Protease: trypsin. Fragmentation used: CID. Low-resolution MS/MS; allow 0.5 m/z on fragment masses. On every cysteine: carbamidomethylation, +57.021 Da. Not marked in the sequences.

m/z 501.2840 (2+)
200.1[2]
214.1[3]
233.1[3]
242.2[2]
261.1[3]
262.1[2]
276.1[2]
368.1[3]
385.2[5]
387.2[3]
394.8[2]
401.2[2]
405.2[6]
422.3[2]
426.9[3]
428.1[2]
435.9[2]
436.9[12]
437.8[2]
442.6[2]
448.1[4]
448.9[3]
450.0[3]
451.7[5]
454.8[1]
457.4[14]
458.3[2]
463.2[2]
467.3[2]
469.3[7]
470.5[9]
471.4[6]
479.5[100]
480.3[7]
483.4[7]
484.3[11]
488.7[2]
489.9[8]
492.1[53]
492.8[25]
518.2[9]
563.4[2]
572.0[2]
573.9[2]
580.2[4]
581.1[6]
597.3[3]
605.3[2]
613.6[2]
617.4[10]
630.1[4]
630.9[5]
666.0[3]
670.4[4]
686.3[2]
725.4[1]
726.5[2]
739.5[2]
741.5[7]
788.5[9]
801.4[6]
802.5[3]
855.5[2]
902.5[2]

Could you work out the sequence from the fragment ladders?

The precursor at m/z 501.2840 with charge 2+ has a neutral mass of 1000.553 Da.

y ladder, read from the C-terminal end, beginning with water plus a proton (19.018):
y2 276.1: +257.1 = tentatively A + W, or C(+57.02) + P, or E + K/Q, or R + T, order unknown
y3 405.2: +129.1 = E
y4 518.2: +113.0 = L/I
y5 617.4: +99.2 = V
y(n) 788.5: +171.1 = tentatively G + N, order unknown
From the end of the y ladder to the whole peptide (MH+): 213.1 = tentatively G + R, or N + V, order unknown

Beginning at a proton (1.007), read the b ions from the N-terminus:
b2 214.1: +213.1 = tentatively G + R, or N + V, order unknown
b(n) 385.2: +171.1 = tentatively G + N, order unknown
b(n) 484.3: +99.1 = V
b(n) 597.3: +113.0 = L/I
b(n) 726.5: +129.2 = E
b(n) 855.5: +129.0 = E
Beyond the last b ion, up to the whole peptide (MH+, less water): 128.1 = K/Q

Result: [gap 213.1][gap 171.1]VLEE(K/Q), incomplete where a mass is shown. I and L are not distinguished.

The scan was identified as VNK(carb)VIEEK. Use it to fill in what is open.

213.1 Da is VN, whose residues add up to 213.111.
171.1 Da is K(carb), whose residues add up to 171.101.
Whole peptide: calculated 1000.555 Da, measured 1000.553.

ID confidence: fairly confident, 90%
Identified fragments:
492.1 precursor-H2O²⁺
484.3 b(4)
617.4 y(5)
788.5 y(6)
518.2 y(4)
405.2 y(3)
385.2 b(3)
451.7 y(7)²⁺
580.2 b(5)-NH3
597.3 b(5)
387.2 y(3)-H2O
214.1 b(2)
368.1 b(3)-NH3
276.1 y(2)
467.3 b(4)-NH3
726.5 b(6)
855.5 b(7)